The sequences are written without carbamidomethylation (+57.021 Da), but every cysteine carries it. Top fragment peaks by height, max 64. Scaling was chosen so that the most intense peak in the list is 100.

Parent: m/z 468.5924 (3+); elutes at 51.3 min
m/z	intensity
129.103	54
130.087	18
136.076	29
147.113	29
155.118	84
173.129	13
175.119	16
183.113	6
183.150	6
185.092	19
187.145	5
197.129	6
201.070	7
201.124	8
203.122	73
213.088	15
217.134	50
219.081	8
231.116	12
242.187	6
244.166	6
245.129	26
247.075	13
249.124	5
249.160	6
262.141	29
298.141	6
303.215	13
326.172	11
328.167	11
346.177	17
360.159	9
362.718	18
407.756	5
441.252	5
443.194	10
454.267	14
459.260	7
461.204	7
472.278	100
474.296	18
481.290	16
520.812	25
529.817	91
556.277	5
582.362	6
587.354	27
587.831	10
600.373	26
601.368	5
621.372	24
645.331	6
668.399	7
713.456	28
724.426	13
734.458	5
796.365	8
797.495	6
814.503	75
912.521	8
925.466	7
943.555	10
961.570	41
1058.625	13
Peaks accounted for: none
Likeliest peptide: unidentified
Measured neutral mass: 1402.755 Da

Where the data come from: Conditions of this sample: organism: Pseudodiploria clivosa; material: coral nubbin (tissue with skeleton). Protein cleavage by trypsin. MS/MS acquired on Orbitrap Fusion Lumos.